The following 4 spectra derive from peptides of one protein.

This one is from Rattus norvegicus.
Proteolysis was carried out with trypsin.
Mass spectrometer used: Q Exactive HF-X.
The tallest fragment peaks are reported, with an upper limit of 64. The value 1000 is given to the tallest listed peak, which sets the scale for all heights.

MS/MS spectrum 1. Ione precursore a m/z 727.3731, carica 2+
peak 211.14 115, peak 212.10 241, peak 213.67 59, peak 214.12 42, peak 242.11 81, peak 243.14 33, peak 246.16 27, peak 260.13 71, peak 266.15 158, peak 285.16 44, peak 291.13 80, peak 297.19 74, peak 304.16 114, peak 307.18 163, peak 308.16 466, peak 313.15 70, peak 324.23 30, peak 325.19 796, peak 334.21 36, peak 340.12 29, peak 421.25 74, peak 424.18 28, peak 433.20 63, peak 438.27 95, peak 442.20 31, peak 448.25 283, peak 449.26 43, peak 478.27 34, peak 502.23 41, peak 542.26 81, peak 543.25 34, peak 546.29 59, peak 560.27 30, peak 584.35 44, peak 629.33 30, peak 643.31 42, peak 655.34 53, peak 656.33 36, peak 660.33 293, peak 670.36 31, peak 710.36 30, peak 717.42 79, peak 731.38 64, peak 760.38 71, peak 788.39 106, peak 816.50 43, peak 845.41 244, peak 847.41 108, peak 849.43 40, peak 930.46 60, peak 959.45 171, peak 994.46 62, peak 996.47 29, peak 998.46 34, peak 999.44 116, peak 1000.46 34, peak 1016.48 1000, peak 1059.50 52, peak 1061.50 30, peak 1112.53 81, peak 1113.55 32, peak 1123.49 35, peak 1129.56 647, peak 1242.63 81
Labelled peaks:
- y2, 246.16
- y4, 448.25
- y6, 660.33
- y7, 731.38
- y8, 788.39
- y9, 845.41
- y10, 959.45
- y11, 1016.48
- y12, 1129.56
- y13, 1242.63
- y14 2+, 670.36
- b2, 212.10
- b3, 325.19
- b4, 438.27
- y6-NH3, 643.31
- y11-H2O, 998.46
- y11-NH3, 999.44
- y12-NH3, 1112.53
- b3-H2O, 307.18
- b3-NH3, 308.16
- b4-NH3, 421.25
- b5-NH3, 478.27
- a3, 297.19
- internal-PII, 324.23
Putative peptide: NPIIGNGGAPDTTAR
Probability correct: 99%

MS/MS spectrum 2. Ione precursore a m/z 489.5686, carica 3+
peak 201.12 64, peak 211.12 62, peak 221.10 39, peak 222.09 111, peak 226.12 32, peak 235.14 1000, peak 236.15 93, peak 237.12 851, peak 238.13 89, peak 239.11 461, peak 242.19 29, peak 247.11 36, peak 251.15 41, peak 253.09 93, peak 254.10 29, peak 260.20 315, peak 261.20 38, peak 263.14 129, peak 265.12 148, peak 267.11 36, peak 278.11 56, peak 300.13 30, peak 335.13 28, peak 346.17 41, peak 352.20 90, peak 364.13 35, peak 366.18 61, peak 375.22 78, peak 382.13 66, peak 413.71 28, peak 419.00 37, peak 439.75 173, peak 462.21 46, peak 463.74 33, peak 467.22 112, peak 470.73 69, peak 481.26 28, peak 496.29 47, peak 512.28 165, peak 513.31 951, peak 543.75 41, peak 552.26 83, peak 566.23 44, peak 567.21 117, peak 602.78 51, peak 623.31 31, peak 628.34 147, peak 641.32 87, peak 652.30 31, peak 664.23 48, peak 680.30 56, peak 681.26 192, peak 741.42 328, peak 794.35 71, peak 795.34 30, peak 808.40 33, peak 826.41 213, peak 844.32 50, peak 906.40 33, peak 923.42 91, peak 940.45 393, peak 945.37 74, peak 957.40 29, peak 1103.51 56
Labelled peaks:
- y2, 260.20
- y3, 375.22
- y4, 512.28
- y5, 641.32
- y7, 826.41
- y7 2+, 413.71
- y8, 940.45
- y8 2+, 470.73
- y9, 1103.51
- y9 2+, 552.26
- y10 2+, 602.78
- b2, 263.14
- y5-H2O, 623.31
- y7-H2O, 808.40
- y8-NH3, 923.42
- y8-NH3 2+, 462.21
- y9-NH3 2+, 543.75
- b3-H2O, 346.17
- b6-H2O, 680.30
- a2, 235.14
- internal-NGQ, 300.13
- internal-HDI, 366.18
Putative peptide: YVTYNGQEHDIK
Probability correct: 99%

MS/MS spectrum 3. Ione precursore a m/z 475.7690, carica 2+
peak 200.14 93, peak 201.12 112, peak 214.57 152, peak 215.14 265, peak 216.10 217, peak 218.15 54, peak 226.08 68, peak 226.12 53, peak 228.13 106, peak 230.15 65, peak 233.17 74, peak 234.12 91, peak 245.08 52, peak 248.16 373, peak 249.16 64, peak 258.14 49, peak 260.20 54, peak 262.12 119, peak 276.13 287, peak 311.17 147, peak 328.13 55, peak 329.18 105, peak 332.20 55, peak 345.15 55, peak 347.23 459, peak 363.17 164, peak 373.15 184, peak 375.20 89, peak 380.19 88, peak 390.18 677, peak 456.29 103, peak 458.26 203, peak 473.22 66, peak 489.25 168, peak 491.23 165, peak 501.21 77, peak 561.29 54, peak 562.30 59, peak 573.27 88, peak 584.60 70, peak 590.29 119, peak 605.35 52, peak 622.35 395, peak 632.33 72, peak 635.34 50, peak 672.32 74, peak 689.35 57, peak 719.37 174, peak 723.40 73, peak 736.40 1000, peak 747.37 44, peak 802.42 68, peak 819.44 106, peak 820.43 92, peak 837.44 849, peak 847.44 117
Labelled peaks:
- y2, 248.16
- y3, 347.23
- y5, 622.35
- y6, 736.40
- y7, 837.44
- b2, 215.14
- b3, 329.18
- y2-H2O, 230.15
- y4-NH3, 458.26
- y6-NH3, 719.37
- y7-H2O, 819.44
- y7-NH3, 820.43
- b3-H2O, 311.17
- internal-NF, 262.12
- internal-FQV, 375.20
Putative peptide: LTNFQVTK
Probability correct: 99%

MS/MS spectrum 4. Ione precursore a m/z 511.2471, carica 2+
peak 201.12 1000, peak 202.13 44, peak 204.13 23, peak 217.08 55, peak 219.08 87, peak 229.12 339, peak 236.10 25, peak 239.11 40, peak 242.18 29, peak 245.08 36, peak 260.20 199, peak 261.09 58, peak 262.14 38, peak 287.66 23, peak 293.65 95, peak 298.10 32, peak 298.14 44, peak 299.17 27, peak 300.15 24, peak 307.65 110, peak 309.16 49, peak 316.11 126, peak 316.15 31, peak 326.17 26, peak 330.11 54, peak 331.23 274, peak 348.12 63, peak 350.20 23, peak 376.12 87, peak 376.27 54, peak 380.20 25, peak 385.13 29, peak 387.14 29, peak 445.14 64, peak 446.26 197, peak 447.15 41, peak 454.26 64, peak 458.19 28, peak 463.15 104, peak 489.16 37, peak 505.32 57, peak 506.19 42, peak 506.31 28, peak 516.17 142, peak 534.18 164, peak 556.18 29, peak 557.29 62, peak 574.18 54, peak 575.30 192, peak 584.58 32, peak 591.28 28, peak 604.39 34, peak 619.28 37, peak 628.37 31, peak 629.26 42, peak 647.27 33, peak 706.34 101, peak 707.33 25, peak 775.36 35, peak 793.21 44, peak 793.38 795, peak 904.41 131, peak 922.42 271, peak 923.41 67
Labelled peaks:
- y2, 260.20
- y3, 331.23
- y4, 446.26
- y5, 575.30
- y6, 706.34
- y7, 793.38
- y8, 922.42
- b2, 229.12
- b3, 316.15
- y5-H2O, 557.29
- y7-H2O, 775.36
- y8-H2O, 904.41
- b3-H2O, 298.14
- a2, 201.12
- internal-ES, 217.08
- internal-SM, 219.08
- internal-ME, 261.09
- internal-ESM-H2O, 330.11
- internal-ESM, 348.12
- internal-MED, 376.12
- internal-SMED, 463.15
Putative peptide: VESMEDALK
Probability correct: 99%

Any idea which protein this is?
Carbamoyl-phosphate synthase [ammonia], mitochondrial (Cps1, P07756).

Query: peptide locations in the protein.
NPIIGNGGAPDTTAR (98-112), VESMEDALK (567-575), YVTYNGQEHDIK (959-970), LTNFQVTK (1464-1471).

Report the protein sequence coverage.
44 of 1500 residues (3%).